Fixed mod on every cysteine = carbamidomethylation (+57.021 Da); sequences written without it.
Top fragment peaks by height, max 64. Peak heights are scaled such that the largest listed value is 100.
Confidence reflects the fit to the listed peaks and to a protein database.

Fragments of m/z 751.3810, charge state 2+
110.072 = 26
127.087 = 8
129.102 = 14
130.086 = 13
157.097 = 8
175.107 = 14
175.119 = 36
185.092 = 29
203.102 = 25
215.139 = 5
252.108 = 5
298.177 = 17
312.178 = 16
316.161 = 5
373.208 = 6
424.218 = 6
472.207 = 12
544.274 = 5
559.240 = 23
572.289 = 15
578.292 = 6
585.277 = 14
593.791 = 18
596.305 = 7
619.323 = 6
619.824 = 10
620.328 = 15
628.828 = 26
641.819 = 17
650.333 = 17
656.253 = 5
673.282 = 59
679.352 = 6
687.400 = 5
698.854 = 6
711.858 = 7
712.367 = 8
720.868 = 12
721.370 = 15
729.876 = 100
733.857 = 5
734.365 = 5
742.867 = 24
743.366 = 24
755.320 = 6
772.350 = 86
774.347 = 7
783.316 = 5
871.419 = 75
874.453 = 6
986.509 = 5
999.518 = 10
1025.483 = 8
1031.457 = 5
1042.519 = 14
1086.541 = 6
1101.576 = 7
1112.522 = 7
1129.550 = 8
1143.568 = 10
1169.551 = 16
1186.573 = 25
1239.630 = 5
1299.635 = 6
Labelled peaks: y1 at 175.12 | y2 at 312.18 | y3 at 472.21 | y4 at 559.24 | y5 at 673.28 | y6 at 772.35 | y7 at 871.42 | y8 at 1042.52 | y9 at 1129.55 | y10 at 1186.57 | y10²⁺ at 593.79 | y11²⁺ at 650.33 | b2 at 203.10 | b4 at 373.21 | y5-NH3 at 656.25 | y6-NH3 at 755.32 | y9-NH3 at 1112.52 | y10-NH3 at 1169.55 | y10-NH3²⁺ at 585.28 | y11-NH3²⁺ at 641.82 | b2-H2O at 185.09 | b3-H2O at 298.18 | a2 at 175.11 | p-NH3²⁺ at 742.87 | internal TL at 215.14 | internal GSK[Carbamyl] at 316.16 | Imm-H at 110.07 | p-NH3²⁺ M+1 at 743.37
Top hit: TTLGSK[Carbamyl]VVNSCHR (99%)
Chemical formula: C60H104N22O21S; Calculated monoisotopic mass: 1500.7467 Da; Cleavages seen: 11 of 12; Protein match: T-complex protein 1 subunit epsilon (CCT5, P48643); Residues: 171-183; Taxon: Homo sapiens; Neutral mass: 1500.747 Da; Residues the ladder does not order: none

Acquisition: Sampled organism(s): Homo sapiens. Experimental condition: strain: LoVo. Protease for the digest: trypsin. Note that fragmentation was by HCD.